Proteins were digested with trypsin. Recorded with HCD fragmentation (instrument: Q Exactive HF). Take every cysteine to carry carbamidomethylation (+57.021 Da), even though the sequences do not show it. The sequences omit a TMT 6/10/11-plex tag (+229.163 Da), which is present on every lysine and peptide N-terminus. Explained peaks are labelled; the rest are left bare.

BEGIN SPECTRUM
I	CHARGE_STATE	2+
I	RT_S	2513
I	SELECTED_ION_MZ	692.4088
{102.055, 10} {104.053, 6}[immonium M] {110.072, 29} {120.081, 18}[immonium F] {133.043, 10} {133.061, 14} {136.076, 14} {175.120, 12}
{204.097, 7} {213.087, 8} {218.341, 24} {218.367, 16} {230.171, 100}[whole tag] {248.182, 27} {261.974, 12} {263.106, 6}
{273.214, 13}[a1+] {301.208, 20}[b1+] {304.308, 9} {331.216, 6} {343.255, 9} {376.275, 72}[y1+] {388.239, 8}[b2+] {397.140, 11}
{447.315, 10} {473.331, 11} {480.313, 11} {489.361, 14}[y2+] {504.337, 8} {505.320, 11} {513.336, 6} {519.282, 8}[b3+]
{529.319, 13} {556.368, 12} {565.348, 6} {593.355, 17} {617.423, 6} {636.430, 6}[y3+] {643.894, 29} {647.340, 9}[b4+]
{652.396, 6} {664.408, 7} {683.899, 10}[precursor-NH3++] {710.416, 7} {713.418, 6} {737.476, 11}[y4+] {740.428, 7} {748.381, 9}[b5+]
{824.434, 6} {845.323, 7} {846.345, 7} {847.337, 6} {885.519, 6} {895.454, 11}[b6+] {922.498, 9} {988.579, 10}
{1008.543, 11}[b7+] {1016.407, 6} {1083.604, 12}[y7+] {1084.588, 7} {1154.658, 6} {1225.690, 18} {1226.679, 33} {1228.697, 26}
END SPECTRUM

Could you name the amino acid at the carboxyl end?
Lysine (K).

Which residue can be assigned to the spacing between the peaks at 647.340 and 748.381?
The match is threonine (T): gap 101.041, residue mass 101.048.

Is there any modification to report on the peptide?
Negative.

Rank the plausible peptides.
{"ASMQTFLK": 0.99}

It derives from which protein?
Dystonin (Dst, A0A8I5ZQD4), residues 5305 to 5312; the same sequence is also encoded elsewhere (other genes: 1).

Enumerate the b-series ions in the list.
b1, b2, b3, b4, b5, b6 and b7.

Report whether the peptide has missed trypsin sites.
Zero.

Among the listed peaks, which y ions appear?
y1, y2, y3, y4 and y7.